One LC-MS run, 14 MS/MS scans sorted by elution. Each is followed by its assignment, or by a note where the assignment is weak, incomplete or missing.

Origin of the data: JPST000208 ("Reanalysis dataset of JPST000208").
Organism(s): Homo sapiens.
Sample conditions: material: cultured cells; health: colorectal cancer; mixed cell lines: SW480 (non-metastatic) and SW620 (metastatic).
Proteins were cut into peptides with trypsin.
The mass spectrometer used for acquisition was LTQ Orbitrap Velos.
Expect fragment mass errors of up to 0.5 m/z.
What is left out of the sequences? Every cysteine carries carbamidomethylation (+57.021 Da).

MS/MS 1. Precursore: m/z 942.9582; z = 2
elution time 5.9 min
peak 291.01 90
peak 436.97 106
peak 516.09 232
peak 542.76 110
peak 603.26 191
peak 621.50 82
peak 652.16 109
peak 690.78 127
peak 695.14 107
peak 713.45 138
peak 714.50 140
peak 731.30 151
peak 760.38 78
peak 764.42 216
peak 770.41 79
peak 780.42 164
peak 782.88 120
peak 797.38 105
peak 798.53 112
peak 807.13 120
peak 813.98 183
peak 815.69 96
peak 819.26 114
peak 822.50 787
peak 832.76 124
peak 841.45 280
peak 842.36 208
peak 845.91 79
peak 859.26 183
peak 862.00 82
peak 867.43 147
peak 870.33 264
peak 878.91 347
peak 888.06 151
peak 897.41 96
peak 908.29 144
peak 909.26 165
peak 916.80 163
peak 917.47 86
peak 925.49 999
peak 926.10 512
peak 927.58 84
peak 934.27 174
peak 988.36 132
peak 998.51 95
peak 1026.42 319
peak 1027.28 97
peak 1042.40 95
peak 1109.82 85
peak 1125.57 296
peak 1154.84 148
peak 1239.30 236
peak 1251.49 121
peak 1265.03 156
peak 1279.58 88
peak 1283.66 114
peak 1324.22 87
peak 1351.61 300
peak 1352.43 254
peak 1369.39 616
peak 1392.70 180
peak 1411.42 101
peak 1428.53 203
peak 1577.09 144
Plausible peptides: {"IKSESTNHEQQSPQSGK": "99%"}
Modifications: none
Elemental formula: C76H125N25O31
Precursor error: +2.4 ppm
Matched intensity: 33%
Annotation:
| m/z | ion |
|---|---|
| 291.01 | y3 |
| 516.09 | y5 |
| 603.26 | y6 |
| 714.50 | y13^2 |
| 731.30 | y7 |
| 760.38 | b7 |
| 822.50 | y15^2 |
| 859.26 | y8 |
| 897.41 | b8 |
| 988.36 | y9 |
| 1026.42 | b9 |
| 1027.28 | b9+i |
| 1125.57 | y10 |
| 1239.30 | y11 |
| 1351.61 | b12-H2O |
| 1369.39 | b12 |

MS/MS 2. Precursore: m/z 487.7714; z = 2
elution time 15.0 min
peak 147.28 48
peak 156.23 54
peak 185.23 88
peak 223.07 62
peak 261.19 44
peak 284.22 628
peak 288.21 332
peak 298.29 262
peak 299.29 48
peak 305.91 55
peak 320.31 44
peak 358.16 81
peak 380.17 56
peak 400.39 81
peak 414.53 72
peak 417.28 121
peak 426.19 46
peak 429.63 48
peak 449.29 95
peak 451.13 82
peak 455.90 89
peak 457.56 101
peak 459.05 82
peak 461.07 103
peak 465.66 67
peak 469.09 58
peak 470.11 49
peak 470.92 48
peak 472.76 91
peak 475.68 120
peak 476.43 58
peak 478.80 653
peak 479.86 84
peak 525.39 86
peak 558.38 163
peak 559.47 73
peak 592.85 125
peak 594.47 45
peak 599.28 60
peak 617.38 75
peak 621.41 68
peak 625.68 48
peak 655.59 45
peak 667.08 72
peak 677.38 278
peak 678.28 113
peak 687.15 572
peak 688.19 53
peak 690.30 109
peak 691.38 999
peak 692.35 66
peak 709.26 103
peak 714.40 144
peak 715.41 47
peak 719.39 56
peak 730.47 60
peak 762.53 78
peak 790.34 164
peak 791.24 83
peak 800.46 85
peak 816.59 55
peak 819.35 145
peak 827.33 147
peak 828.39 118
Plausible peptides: {"M(ox)IPVTELR": "99%"}
Modifications: oxidation on M1
Elemental formula: C42H75N11O13S
Precursor error: +1.6 ppm
Matched intensity: 32%
Annotation:
| m/z | ion |
|---|---|
| 261.19 | b2 |
| 288.21 | y2 |
| 358.16 | b3 |
| 417.28 | y3 |
| 478.80 | parent-H2O^2 |
| 558.38 | b5 |
| 559.47 | b5+i |
| 599.28 | y5-H2O |
| 617.38 | y5 |
| 687.15 | b6 |
| 688.19 | b6+i |
| 714.40 | y6 |
| 715.41 | y6+i |
| 800.46 | b7 |
| 827.33 | y7 |

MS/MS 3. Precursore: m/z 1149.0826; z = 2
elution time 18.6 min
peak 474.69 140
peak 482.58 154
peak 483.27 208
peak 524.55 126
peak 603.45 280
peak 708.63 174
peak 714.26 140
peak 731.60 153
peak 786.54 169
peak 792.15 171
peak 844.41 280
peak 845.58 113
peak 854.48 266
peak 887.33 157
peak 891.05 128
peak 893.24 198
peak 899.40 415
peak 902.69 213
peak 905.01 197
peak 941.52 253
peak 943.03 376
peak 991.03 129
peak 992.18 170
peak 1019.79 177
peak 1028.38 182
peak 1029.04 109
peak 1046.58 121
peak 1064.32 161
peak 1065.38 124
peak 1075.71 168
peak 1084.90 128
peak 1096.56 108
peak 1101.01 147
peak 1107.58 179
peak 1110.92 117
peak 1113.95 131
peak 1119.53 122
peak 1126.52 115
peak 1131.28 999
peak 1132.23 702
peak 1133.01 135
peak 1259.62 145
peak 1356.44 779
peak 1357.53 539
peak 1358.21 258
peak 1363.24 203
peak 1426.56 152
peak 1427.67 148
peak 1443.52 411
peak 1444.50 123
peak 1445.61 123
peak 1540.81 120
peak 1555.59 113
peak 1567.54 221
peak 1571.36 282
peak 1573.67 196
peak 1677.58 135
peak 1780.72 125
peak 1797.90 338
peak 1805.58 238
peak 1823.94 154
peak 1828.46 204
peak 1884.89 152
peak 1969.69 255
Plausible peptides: {"LGAGGGSPEKSPSAQELKEQGNR": "99%"}
Modifications: none
Elemental formula: C94H157N31O36
Precursor error: +4.3 ppm
Matched intensity: 39%
Annotation:
| m/z | ion |
|---|---|
| 603.45 | y5 |
| 714.26 | y6-NH3 |
| 731.60 | y6 |
| 786.54 | y14^2 |
| 844.41 | y7 |
| 845.58 | y7+i |
| 854.48 | b10 |
| 899.40 | y16^2 |
| 941.52 | b11 |
| 943.03 | y17^2 |
| 1064.32 | y21^2 |
| 1107.58 | b13-H2O |
| 1259.62 | y11 |
| 1356.44 | y12 |
| 1357.53 | y12+i |
| 1443.52 | y13 |
| 1444.50 | y13+i |
| 1797.90 | y16 |
| 1823.94 | b19 |
| 1884.89 | y17 |

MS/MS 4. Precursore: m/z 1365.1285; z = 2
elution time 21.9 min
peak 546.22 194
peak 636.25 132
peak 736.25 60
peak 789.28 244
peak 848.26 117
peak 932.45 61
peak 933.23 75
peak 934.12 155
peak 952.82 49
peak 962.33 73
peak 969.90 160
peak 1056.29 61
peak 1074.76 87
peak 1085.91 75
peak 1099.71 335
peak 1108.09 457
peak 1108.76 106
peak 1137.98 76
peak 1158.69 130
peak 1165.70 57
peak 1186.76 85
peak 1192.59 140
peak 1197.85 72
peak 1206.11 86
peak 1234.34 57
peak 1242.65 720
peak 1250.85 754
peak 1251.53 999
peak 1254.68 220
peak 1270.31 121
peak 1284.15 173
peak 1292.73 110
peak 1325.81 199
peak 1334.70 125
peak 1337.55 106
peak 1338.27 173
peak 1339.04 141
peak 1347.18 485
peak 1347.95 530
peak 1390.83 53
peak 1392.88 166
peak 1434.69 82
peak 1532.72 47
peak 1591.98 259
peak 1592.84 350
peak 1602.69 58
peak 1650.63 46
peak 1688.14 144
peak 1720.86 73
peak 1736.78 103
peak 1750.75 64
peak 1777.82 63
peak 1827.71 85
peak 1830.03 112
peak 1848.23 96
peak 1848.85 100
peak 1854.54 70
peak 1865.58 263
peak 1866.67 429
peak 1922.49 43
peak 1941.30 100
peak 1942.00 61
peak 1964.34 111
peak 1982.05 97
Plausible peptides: {"LDGQTPHDERQDSINAYNEPNSTK": "90%"}
Modifications: none
Elemental formula: C112H173N35O45
Precursor error: +3.7 ppm
Matched intensity: 34%
Annotation:
| m/z | ion |
|---|---|
| 546.22 | y5 |
| 789.28 | y7 |
| 1108.09 | y19^2 |
| 1158.69 | y20^2 |
| 1250.85 | y11 |
| 1251.53 | y22^2 |
| 1337.55 | y12 |
| 1392.88 | b12 |
| 1434.69 | y13-H2O |
| 1592.84 | b14 |
| 1736.78 | y15 |
| 1777.82 | b16 |
| 1848.85 | y16-NH3 |

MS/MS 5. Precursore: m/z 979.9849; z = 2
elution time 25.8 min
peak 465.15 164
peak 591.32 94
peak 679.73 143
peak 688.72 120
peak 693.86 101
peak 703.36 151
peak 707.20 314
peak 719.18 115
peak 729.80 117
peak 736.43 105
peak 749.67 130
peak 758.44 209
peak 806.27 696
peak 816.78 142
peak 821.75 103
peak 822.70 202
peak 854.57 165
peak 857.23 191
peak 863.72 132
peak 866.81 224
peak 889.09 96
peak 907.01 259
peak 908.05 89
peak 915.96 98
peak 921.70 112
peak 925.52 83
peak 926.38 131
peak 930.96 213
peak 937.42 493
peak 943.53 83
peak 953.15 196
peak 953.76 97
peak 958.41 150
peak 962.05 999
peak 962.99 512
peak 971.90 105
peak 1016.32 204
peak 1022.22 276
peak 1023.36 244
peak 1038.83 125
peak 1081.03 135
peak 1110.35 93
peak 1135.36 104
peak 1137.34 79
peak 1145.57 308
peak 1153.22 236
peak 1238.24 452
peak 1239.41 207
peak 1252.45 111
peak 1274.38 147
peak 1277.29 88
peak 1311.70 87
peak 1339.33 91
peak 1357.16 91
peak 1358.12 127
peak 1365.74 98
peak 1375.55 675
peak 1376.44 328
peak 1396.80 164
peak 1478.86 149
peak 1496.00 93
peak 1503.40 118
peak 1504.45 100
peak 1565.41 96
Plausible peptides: {"NIVEKHTDTDVLEACSK": "99%"}
Modifications: only the fixed ones
Elemental formula: C81H135N23O31S
Precursor error: +7.0 ppm
Matched intensity: 36%
Annotation:
| m/z | ion |
|---|---|
| 465.15 | y4 |
| 703.36 | b6-H2O |
| 707.20 | y6 |
| 806.27 | y7 |
| 816.78 | y14^2 |
| 937.42 | b8 |
| 1022.22 | y9 |
| 1135.36 | b10-H2O |
| 1137.34 | y10 |
| 1238.24 | y11 |
| 1239.41 | y11+i |
| 1252.45 | b11 |
| 1365.74 | b12 |
| 1375.55 | y12 |
| 1376.44 | y12+i |
| 1503.40 | y13 |
| 1504.45 | y13+i |

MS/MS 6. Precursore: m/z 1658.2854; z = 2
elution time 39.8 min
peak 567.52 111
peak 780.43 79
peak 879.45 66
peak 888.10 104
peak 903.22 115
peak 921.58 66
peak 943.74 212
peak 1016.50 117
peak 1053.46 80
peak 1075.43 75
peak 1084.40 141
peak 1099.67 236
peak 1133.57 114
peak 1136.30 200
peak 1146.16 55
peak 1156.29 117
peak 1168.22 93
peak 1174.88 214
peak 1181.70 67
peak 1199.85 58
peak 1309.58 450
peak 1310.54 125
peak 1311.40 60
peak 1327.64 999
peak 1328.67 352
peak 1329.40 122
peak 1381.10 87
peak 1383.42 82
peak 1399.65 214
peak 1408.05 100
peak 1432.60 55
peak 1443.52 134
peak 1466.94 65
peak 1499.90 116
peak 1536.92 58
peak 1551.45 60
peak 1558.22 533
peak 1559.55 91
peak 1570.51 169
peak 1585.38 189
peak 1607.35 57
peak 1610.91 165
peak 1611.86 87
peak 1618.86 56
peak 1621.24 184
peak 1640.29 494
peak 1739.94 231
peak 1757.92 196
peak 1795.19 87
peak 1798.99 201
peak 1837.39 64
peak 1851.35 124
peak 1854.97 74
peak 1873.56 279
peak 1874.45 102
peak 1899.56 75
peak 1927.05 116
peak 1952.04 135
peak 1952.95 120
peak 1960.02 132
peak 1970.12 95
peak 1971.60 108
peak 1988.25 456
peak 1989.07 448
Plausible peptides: {"GTEAPAVVTEEEDDDEETAPPVIAPRPDHTK": "90%"}
Modifications: none
Elemental formula: C140H219N37O56
Precursor error: +4.1 ppm
Matched intensity: 35%
Annotation:
| m/z | ion |
|---|---|
| 879.45 | y16^2 |
| 921.58 | y8 |
| 1016.50 | y9-H2O |
| 1084.40 | b11 |
| 1133.57 | y10 |
| 1327.64 | y12 |
| 1443.52 | b14 |
| 1499.90 | y14 |
| 1585.38 | b30^2 |
| 1610.91 | y15-H2O |
| 1611.86 | y15-H2O+i |
| 1739.94 | y16-H2O |
| 1757.92 | y16 |
| 1854.97 | y17-H2O |
| 1899.56 | b18-H2O |
| 1988.25 | y18 |
| 1989.07 | y18+i |

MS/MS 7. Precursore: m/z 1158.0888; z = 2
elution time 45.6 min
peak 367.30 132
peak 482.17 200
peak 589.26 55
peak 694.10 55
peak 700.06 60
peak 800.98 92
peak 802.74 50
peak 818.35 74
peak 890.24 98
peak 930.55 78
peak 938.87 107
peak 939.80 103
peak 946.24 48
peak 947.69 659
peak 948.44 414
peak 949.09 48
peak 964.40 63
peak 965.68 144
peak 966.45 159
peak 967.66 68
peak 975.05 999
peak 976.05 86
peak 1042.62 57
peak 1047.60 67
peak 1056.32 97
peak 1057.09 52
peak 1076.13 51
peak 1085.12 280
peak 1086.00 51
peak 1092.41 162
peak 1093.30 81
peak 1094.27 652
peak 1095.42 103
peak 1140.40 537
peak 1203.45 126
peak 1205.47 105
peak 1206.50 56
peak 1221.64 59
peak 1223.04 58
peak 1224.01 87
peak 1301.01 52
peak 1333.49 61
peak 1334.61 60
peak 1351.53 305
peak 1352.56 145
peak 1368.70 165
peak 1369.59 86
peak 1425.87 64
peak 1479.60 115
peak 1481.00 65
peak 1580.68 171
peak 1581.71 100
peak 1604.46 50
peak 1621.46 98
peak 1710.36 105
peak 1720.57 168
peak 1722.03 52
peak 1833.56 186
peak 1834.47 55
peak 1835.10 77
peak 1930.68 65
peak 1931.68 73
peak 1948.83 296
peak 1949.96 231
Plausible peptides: {"GTFDNAETKKEFGPVVIDYGK": "99%"}
Modifications: none
Elemental formula: C105H159N25O34
Precursor error: +6.4 ppm
Matched intensity: 68%
Annotation:
| m/z | ion |
|---|---|
| 367.30 | y3 |
| 482.17 | y4 |
| 589.26 | b6-NH3 |
| 694.10 | y6 |
| 818.35 | b8-H2O |
| 890.24 | y8 |
| 930.55 | y9-NH3 |
| 938.87 | y17-H2O^2 |
| 946.24 | b9-H2O |
| 947.69 | y9 or y17^2 |
| 964.40 | b9 |
| 975.05 | b18^2 |
| 1056.32 | b19^2 |
| 1085.12 | b20^2 |
| 1092.41 | b10 |
| 1093.30 | b10+i |
| 1094.27 | y10 |
| 1095.42 | y10+i |
| 1203.45 | b11-H2O |
| 1205.47 | y11-H2O |
| 1221.64 | b11 |
| 1333.49 | y12-H2O |
| 1351.53 | y12 |
| 1352.56 | y12+i |
| 1368.70 | b12 |
| 1369.59 | b12+i |
| 1479.60 | y13 |
| 1580.68 | y14 |
| 1581.71 | y14+i |
| 1604.46 | b15-NH3 |
| 1621.46 | b15 |
| 1720.57 | b16 |
| 1930.68 | b18-H2O |
| 1948.83 | b18 |
| 1949.96 | b18+i |

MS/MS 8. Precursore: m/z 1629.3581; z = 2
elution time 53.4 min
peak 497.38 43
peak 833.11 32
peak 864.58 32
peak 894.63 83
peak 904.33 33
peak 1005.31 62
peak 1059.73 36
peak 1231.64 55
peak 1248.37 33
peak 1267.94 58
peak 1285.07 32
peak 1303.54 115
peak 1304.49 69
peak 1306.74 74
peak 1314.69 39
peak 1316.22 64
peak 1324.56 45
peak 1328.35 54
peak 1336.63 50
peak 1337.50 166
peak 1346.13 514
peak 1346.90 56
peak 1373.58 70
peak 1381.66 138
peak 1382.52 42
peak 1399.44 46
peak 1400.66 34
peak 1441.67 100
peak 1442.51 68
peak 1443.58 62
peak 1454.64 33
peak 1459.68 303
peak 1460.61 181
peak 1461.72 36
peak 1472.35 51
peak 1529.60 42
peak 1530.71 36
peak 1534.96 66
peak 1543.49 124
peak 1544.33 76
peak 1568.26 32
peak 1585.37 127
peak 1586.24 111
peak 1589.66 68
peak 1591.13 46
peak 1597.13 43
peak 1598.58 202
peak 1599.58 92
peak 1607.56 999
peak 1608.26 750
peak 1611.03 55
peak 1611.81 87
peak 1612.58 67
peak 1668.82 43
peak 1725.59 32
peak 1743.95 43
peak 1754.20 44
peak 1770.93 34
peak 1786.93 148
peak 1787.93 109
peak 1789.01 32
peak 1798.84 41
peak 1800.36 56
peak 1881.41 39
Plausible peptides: {"TAPVQAPPAPVIVTETPEPAMTSGVYRPPGAR": "90%"}
Modifications: none
Elemental formula: C145H233N39O44S
Precursor error: +3.1 ppm
Matched intensity: 29%
Annotation:
| m/z | ion |
|---|---|
| 1059.73 | y10 |
| 1314.69 | a14 |
| 1346.13 | y26^2 |
| 1381.66 | y27^2 or b27^2 |
| 1441.67 | y14-H2O |
| 1442.51 | y14-H2O+i |
| 1459.68 | y14 |
| 1460.61 | y14+i |
| 1543.49 | y30^2 |
| 1668.82 | y16-NH3 |
| 1770.93 | a18 |
| 1786.93 | y17 |
| 1787.93 | y17+i |
| 1798.84 | b18 |

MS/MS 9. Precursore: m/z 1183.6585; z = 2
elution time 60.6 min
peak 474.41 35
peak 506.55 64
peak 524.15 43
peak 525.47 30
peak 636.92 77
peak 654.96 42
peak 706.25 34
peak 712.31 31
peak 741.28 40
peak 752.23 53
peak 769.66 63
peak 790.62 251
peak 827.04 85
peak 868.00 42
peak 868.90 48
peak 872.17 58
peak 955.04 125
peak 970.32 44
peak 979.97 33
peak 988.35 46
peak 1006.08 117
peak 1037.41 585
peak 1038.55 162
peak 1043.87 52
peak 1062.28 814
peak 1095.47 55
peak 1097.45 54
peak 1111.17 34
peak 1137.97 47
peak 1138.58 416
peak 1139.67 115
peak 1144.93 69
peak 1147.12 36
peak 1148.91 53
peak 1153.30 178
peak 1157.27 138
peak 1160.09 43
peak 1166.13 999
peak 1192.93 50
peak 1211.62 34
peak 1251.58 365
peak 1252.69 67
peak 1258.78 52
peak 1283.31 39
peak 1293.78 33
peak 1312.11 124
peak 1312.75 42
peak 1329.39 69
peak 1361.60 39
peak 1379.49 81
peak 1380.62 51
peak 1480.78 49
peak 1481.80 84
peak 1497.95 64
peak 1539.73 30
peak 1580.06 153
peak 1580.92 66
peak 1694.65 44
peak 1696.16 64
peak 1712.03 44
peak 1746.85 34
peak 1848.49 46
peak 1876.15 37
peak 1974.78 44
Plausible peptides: {"QDLTTLDVTKLTPLSHEVISR": "99%"}
Modifications: none
Elemental formula: C103H176N28O35
Precursor error: +7.2 ppm
Matched intensity: 54%
Annotation:
| m/z | ion |
|---|---|
| 790.62 | y14^2 |
| 827.04 | y7 |
| 955.04 | y17^2 |
| 970.32 | b9-NH3 |
| 1037.41 | y9 |
| 1038.55 | y9+i |
| 1062.28 | y19^2 |
| 1097.45 | b10-H2O |
| 1138.58 | y10 |
| 1139.67 | y10+i |
| 1211.62 | b11-NH3 |
| 1251.58 | y11 |
| 1252.69 | y11+i |
| 1329.39 | b12 |
| 1361.60 | y12-H2O |
| 1379.49 | y12 |
| 1380.62 | y12+i |
| 1480.78 | y13 |
| 1539.73 | b14 |
| 1580.06 | y14 |
| 1580.92 | y14+i |
| 1694.65 | y15 |
| 1746.85 | b16-NH3 |
| 1974.78 | b18-NH3 |

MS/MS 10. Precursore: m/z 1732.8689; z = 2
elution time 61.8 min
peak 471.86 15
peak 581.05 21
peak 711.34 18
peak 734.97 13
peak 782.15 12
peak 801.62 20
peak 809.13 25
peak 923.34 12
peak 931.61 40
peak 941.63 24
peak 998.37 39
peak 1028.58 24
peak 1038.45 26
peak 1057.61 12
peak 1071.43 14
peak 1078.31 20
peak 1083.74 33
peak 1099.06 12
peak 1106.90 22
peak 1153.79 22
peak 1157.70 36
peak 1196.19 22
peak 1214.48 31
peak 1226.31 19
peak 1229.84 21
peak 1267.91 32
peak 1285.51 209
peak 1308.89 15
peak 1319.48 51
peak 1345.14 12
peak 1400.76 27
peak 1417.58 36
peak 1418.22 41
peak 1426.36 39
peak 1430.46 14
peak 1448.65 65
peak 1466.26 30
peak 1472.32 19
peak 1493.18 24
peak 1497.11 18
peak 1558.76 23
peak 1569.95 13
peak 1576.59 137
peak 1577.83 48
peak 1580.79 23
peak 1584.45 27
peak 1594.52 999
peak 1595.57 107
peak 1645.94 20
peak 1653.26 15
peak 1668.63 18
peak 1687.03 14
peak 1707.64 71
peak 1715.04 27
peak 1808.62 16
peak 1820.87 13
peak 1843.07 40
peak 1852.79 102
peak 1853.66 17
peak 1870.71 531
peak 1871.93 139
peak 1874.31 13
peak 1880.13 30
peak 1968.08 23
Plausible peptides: {"ATKSPEEGAETPVYLALLPPDAEGPHGQFVSEK": "90%"}
Modifications: none
Elemental formula: C155H238N38O52
Precursor error: +2.5 ppm
Matched intensity: 64%
Annotation:
| m/z | ion |
|---|---|
| 931.61 | y8 |
| 1028.58 | y9 |
| 1214.48 | y11 |
| 1285.51 | y12 |
| 1400.76 | y13 |
| 1426.36 | y27^2 |
| 1576.59 | y15-H2O |
| 1594.52 | y15 |
| 1595.57 | y15+i |
| 1707.64 | y16 |
| 1852.79 | b18-H2O |
| 1853.66 | b18-H2O+i |
| 1870.71 | b18 |
| 1968.08 | b19 |

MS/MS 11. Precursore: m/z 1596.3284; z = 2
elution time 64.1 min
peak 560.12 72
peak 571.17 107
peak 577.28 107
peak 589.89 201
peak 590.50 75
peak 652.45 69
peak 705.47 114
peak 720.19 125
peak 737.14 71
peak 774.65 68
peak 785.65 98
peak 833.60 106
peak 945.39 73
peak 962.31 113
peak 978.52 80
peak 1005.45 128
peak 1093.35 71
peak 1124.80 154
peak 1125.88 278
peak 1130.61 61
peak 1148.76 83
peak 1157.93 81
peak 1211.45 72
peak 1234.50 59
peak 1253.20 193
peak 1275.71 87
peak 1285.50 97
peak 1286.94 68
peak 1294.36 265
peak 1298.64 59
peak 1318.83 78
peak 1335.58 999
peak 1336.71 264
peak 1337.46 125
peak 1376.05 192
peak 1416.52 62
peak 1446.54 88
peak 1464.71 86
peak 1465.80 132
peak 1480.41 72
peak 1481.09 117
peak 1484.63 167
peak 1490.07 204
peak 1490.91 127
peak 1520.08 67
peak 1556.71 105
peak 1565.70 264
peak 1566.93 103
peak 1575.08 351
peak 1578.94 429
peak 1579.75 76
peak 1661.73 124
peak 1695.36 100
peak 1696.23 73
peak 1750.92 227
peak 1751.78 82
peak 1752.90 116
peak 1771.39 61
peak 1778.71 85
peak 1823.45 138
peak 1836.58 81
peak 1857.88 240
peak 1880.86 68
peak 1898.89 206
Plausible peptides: {"TINLYPLTNYTFGTKEPLYEKDSSVAAR": "90%"}
Modifications: none
Elemental formula: C145H223N35O46
Precursor error: +7.4 ppm
Matched intensity: 29%
Annotation:
| m/z | ion |
|---|---|
| 577.28 | a5 |
| 705.47 | y7 |
| 833.60 | y8 |
| 945.39 | y9-NH3 |
| 962.31 | y9 |
| 1294.36 | y23^2 or b11 |
| 1335.58 | y12 |
| 1336.71 | y12+i |
| 1446.54 | y13-H2O |
| 1464.71 | y13 |
| 1750.92 | y16 |
| 1751.78 | y16+i |
| 1880.86 | y17-NH3 |

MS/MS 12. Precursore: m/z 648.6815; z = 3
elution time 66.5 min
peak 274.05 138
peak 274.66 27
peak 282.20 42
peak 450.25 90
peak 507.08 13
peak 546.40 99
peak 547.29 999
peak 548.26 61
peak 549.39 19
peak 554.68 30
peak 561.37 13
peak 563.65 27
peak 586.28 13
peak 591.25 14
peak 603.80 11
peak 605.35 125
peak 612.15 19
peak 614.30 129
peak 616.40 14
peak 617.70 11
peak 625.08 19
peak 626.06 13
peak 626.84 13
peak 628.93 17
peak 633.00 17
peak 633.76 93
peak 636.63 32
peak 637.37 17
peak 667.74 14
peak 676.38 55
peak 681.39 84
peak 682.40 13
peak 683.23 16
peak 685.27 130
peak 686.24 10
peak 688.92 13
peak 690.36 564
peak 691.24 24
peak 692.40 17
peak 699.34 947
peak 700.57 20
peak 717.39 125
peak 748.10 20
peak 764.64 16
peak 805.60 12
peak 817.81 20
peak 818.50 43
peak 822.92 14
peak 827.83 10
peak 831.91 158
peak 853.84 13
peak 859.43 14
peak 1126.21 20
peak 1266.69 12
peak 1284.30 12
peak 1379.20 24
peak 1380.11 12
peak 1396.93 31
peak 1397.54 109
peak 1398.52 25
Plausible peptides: {"DRMKLTDFNFLM(ox)VLGK": "35%"}
Annotation:
| m/z | ion |
|---|---|
| 282.20 | y5^2 |
| 546.40 | y5-NH3 |
| 676.38 | y6 |
| 717.39 | a6 |

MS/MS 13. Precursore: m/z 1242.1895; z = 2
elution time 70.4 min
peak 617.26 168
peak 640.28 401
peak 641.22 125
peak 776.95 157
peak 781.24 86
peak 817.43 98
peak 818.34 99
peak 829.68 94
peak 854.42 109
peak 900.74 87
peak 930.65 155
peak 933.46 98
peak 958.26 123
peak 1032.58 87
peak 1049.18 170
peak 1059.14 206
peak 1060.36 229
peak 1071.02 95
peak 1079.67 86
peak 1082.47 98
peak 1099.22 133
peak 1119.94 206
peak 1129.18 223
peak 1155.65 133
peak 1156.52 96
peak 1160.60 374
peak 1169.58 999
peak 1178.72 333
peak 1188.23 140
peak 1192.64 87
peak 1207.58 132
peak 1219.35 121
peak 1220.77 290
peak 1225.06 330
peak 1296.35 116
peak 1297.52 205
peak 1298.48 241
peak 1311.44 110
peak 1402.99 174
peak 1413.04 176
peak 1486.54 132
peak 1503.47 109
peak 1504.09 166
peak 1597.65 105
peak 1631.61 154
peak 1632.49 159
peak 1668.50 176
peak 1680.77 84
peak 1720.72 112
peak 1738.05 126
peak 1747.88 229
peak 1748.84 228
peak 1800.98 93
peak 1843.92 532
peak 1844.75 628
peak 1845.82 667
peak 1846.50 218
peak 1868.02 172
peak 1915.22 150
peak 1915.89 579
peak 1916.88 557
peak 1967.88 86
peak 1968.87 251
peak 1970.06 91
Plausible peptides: {"KVVLEAPDETTLKELAETLQQK": "98%"}
Modifications: none
Elemental formula: C109H187N27O38
Precursor error: +4.6 ppm
Matched intensity: 22%
Annotation:
| m/z | ion |
|---|---|
| 617.26 | y5 |
| 640.28 | b6 |
| 641.22 | b6+i |
| 817.43 | y7 |
| 930.65 | y8 |
| 958.26 | y17^2 |
| 1082.47 | b10 |
| 1631.61 | y14 |
| 1632.49 | y14+i |
| 1720.72 | b16-NH3 |
| 1738.05 | b16 |
| 1843.92 | y16 |
| 1844.75 | y16+i |
| 1967.88 | b18 |

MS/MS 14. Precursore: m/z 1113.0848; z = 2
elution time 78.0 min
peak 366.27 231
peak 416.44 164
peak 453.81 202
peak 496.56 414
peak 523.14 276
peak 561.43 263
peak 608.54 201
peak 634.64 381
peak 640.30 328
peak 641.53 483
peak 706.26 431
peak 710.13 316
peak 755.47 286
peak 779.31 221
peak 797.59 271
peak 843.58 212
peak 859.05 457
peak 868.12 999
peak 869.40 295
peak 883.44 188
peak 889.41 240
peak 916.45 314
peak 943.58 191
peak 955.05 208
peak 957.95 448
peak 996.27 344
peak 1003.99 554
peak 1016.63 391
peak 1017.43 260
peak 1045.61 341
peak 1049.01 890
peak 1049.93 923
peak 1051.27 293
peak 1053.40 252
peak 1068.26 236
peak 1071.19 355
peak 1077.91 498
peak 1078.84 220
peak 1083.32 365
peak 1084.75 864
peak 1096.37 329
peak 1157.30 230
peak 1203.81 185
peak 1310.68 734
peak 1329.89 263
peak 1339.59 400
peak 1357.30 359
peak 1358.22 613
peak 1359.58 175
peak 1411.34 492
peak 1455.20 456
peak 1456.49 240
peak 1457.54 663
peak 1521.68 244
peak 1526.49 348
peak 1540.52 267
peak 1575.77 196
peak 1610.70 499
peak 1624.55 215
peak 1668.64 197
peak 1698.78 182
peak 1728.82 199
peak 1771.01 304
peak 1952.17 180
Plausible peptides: {"(pyro)-QAASSLQQASLKLFEMAYKK": "90%"}
Modifications: cyclisation to pyroglutamate on the N-terminus
Elemental formula: C100H161N25O30S
Precursor error: -0.5 ppm
Matched intensity: 17%
Annotation:
| m/z | ion |
|---|---|
| 523.14 | b6-H2O |
| 640.30 | y5 |
| 779.31 | b8-H2O or y13^2 |
| 868.12 | b9 |
| 916.45 | y7 |
| 955.05 | b10 |
| 1051.27 | b11-NH3 |
| 1068.26 | b11 |
| 1157.30 | y9 |
| 1357.30 | y11 |
| 1456.49 | b14 |
| 1698.78 | b16-H2O |